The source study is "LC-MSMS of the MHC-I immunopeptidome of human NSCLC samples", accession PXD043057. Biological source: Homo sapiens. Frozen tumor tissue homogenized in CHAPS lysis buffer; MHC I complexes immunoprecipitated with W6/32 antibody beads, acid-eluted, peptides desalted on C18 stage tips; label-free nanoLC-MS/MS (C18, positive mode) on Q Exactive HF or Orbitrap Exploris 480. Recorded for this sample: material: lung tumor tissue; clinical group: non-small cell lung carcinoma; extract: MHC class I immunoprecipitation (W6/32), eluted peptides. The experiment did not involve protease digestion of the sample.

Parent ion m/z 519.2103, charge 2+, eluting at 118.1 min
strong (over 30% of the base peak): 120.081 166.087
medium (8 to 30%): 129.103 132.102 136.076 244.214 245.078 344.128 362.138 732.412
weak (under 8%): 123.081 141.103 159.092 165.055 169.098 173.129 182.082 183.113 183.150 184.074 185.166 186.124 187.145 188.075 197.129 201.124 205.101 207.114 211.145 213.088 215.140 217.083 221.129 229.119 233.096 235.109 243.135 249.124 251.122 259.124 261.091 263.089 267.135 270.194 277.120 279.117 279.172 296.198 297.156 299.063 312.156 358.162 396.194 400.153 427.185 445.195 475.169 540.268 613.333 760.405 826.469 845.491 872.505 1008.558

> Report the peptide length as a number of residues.
8 amino acid residues.

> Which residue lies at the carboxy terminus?
That is phenylalanine (F).

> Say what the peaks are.
166.087: y1; 267.135: y2; 261.091: b2; 362.138: b3; 249.124: y2-H2O; 396.194: y3-H2O; 344.128: b3-H2O; 475.169: b4-H2O; 233.096: a2; 251.122: internal-MF-CO; 263.089: internal-MM; 279.117: internal-MF; 120.081: imm F

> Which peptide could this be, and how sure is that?
METMMFTF [highly likely]